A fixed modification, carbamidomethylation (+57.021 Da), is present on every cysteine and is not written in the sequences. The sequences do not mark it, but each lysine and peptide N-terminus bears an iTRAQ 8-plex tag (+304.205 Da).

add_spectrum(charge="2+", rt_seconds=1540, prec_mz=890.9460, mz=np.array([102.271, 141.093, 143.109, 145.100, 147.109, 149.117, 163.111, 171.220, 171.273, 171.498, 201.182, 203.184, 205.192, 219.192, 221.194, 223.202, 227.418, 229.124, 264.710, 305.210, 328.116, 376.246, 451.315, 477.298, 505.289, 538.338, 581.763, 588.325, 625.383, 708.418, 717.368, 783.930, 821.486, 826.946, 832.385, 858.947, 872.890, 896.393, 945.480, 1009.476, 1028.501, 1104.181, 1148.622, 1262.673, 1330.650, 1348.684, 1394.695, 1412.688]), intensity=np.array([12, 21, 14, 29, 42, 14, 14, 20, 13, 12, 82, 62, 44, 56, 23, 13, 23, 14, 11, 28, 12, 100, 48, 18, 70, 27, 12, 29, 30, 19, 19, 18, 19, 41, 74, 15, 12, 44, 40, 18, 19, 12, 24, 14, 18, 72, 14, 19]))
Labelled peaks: y(1)+ +K 451.315, y(3)+ +SS 625.383, b(1)+ +A 376.246, b(2)+ +E 505.289, b(5)+ +M[Oxidation]ED 896.393, b(6)+ +L 1009.476, y(4)-CH4SO+ 708.418, b(3)-CH4SO+ 588.325, b(4)-CH4SO+ 717.368, b(6)-CH4SO+ 945.480, a(2)+ 477.298, precursor-CH4SO++ 858.947, tag ion 305.210
Putative peptide: AEM[Oxidation]EDLM[Oxidation]SSK
P(correct): 0.99
Lower-ranked matches: nothing close
Formula: C59[13C]14H125N17[15N]2O27S2
Calculated mass: 1779.8844 Da
Mass error: -3.9 ppm
Matched intensity: 34%
Cleavages seen: 6 of 9
Order not shown by the fragments: M3-D5

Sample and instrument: Sampled organism(s): Capra hircus. Proteolysis: trypsin. Mass spectrometer: Q Exactive HF.